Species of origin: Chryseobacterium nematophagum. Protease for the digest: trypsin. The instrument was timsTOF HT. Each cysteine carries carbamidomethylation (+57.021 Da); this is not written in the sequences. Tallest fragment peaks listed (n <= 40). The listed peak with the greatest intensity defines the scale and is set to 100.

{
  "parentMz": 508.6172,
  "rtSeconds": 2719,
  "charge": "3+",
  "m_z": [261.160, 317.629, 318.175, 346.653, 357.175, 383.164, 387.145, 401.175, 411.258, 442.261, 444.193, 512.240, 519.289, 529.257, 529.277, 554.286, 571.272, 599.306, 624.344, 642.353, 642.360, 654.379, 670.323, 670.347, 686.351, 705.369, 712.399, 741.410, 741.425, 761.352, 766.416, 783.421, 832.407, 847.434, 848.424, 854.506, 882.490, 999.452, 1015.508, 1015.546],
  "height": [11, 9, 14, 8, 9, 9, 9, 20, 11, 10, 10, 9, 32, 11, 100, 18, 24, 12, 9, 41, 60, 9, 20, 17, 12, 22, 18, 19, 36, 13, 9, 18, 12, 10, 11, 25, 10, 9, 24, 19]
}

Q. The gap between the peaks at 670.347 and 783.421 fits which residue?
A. gap=113.074; residue=leucine or isoleucine (L/I); residue mass=113.084

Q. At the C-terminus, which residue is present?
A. It is lysine (K).

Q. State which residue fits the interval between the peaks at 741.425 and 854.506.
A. Gap 113.081: leucine or isoleucine (L/I), residue mass 113.084.

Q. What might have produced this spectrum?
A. AVGEIAEIVLPNGNK
Confidence in the match: almost certain

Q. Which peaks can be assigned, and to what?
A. y2 +NK 261.160; y3 +G 318.175; y5 +PN 529.277; y6 +L 642.360; y7 +V 741.425; y8 +I 854.506; b4 357.175; b7 +IAE 670.347; b8 +I 783.421; b9 +V 882.490; y5-NH3 512.240; y10-NH3++ 519.289; int PNGN 383.164

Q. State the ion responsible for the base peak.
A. m/z 529.277 is labelled y5, which refers to the last 5 residues (PNGNK), charge 1+.

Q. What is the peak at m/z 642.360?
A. Peak m/z 642.360 -> y6: the last 6 residues (LPNGNK), charge 1+.

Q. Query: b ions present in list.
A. b4, b7, b8 and b9.